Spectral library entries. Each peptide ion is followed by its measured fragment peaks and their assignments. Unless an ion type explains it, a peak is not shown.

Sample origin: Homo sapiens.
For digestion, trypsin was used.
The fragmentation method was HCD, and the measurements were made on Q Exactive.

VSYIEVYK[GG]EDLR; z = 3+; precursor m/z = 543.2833
1) m/z 102.0557 (I 10) (immonium E)
2) m/z 136.0762 (I 100) (immonium Y)
3) m/z 159.1132 (I 26) (a2+)
4) m/z 175.1194 (I 43) (y1+)
5) m/z 187.1084 (I 21) (b2+)
6) m/z 288.2037 (I 62) (y2+)
7) m/z 332.1609 (I 10) (b3-H2O+)
8) m/z 403.2303 (I 11) (y3+)
9) m/z 532.2746 (I 16) (y4+)
10) m/z 774.4153 (I 12) (y5+)
11) m/z 937.4772 (I 26) (y6+)
12) m/z 1036.5436 (I 16) (y7+)
13) m/z 1165.5916 (I 16) (y8+)
Probability correct: 99%

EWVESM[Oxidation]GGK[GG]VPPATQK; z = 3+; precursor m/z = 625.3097
1) m/z 101.0718 (I 3) (immonium Q)
2) m/z 102.0557 (I 6) (a1+)
3) m/z 129.1028 (I 14) (y1-H2O+)
4) m/z 130.0867 (I 8) (y1-NH3+)
5) m/z 141.1026 (I 4) (internal PA-CO)
6) m/z 147.1132 (I 12) (y1+)
7) m/z 159.0919 (I 5) (immonium W)
8) m/z 169.0974 (I 3) (internal PA)
9) m/z 201.1237 (I 7) (internal VE-CO)
10) m/z 229.1186 (I 11) (internal VE)
11) m/z 230.1137 (I 3) (internal TQ)
12) m/z 258.1451 (I 6) (y2-NH3+)
13) m/z 272.6582 (I 5) (y5++)
14) m/z 288.1347 (I 17) (a2+)
15) m/z 298.1195 (I 22) (b2-H2O+)
16) m/z 316.1296 (I 10) (b2+)
17) m/z 321.1851 (I 20) (y6++)
18) m/z 342.2145 (I 3) (internal K[GG]V)
19) m/z 357.1889 (I 5) (internal GGK[GG])
20) m/z 367.1985 (I 4) (internal PPAT)
21) m/z 376.2195 (I 8) (y3+)
22) m/z 397.1884 (I 9) (b3-H2O+)
23) m/z 399.2361 (I 3) (internal GK[GG]V)
24) m/z 447.2568 (I 3) (y4+)
25) m/z 456.2589 (I 9) (internal GGK[GG]V)
26) m/z 495.2576 (I 4) (internal PPATQ)
27) m/z 544.3108 (I 20) (y5+)
28) m/z 623.3526 (I 10) (y6-H2O+)
29) m/z 641.3635 (I 100) (y6+)
30) m/z 665.8426 (I 4) (y12++)
31) m/z 740.4335 (I 8) (y7+)
32) m/z 1096.6115 (I 3) (y10+)
Probability correct: 99%